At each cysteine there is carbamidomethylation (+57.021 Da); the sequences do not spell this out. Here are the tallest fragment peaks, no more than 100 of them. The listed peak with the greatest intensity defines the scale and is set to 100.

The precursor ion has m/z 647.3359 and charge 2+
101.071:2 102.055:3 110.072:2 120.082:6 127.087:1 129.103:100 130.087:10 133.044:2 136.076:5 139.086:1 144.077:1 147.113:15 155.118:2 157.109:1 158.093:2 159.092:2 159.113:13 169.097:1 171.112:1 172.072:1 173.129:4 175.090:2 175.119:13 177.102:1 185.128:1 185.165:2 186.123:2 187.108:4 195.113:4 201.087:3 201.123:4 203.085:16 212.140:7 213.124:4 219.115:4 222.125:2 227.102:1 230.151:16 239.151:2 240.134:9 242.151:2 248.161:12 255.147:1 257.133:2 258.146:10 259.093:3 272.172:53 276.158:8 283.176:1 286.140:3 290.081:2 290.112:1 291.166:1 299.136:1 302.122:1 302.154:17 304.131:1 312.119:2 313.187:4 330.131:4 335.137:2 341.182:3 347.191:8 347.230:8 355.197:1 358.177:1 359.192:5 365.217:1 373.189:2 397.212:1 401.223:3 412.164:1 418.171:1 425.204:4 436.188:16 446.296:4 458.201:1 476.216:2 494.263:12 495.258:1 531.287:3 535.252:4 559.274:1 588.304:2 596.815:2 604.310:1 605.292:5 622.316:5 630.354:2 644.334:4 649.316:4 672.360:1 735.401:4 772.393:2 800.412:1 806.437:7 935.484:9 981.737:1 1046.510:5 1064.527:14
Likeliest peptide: TKEEAIQFAEK (99%)
Mods: none
Theoretical neutral mass: 1292.6612 Da
Precursor mass error: -3.1 ppm
Share of listed intensity explained: 50%
Bond coverage: 10 of 10
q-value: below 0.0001
Species: Neurospora crassa
Measured neutral mass: 1292.657 Da
Ions assigned:
m/z 129.103: y1-H2O
m/z 230.151: b2
m/z 147.113: y1
m/z 1064.527: y9
m/z 494.263: y4
m/z 258.146: y2-H2O
m/z 130.087: y1-NH3
m/z 935.484: y8
m/z 347.191: y3
m/z 276.158: y2
m/z 212.140: b2-H2O
m/z 806.437: y7
m/z 120.082: imm F
m/z 622.316: y5
m/z 359.192: b3
m/z 1046.510: y9-H2O
m/z 605.292: y5-NH3
m/z 330.131: int EEA
m/z 735.401: y6
m/z 213.124: b2-NH3
m/z 313.187: int AIQ
m/z 341.182: b3-H2O
m/z 102.055: imm E
m/z 588.304: y10-NH3^2
m/z 596.815: y10^2
m/z 312.119: int EEA-H2O
m/z 476.216: int QFAE
m/z 101.071: imm Q
m/z 604.310: y5-H2O
m/z 800.412: b7
m/z 559.274: b5
m/z 672.360: b6

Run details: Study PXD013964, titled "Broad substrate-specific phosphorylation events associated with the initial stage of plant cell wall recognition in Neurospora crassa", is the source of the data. The sample is from Neurospora crassa. Recorded for this sample: strain: FGSC 2489; genotype: wild type; medium: Vogel's salts, pre-grown on 2% sucrose; treatment: D-xylose; dose: 2 mM; time: 2 minute. Enzymatic digestion was performed using trypsin. The experiment used Q Exactive as its mass spectrometer.